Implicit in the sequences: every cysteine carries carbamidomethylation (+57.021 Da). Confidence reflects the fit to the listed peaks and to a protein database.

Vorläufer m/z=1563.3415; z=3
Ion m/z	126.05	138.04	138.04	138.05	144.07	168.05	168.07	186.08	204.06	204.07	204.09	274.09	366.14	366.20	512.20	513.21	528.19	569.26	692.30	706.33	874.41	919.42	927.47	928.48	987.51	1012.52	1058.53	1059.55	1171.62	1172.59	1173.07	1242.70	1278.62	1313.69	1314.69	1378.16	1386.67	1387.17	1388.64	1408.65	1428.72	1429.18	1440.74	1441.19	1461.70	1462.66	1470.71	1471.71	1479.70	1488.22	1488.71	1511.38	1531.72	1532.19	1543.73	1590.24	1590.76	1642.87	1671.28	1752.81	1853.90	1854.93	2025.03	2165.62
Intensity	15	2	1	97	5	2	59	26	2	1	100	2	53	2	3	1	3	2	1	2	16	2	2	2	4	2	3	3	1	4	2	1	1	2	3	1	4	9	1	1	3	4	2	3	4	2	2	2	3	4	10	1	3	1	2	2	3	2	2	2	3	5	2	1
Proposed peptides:
1) NISDGFDGIPDNVDAALALPAHSYSGR plus an N-glycan near 1915 Da; its composition is open, taking the precursor as the M+1 isotope peak	0.90
Assignments: oxonium HexNAc fragment (138.05); oxonium HexNAc fragment (144.07); oxonium HexNAc-2H2O (168.07); oxonium HexNAc-H2O (186.08); oxonium HexNAc (204.09); oxonium HexHexNAc (366.14); oxonium HexHexNAcFuc (512.20); oxonium Hex2HexNAc (528.19); y5 (569.26); y6 (706.33); y8 (874.41); b9 (919.42); y18++ (927.47); y9 (987.51); y20++ (1012.52); y10 (1058.53); y11 (1171.62); y13 (1313.69); y13 iso1 (1314.69); Y0++ (1386.67); Y0++ iso1 (1387.17); y14 (1428.72); Y1++ (1488.22); Y1++ iso1 (1488.71); y18 (1853.90)

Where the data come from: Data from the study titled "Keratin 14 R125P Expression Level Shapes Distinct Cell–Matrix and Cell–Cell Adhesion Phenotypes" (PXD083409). Taxonomy: Homo sapiens. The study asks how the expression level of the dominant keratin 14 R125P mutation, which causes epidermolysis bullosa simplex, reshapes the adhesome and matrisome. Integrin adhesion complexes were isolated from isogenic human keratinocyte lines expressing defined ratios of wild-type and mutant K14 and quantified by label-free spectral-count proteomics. Conditions of this sample: material: integrin adhesion complexes from keratinocytes; time: 72 h culture; extract: DTBP-crosslinked integrin adhesion complex isolation, in-gel trypsin digestion. The digest was prepared with trypsin. Mass spectrometer used: Q Exactive HF.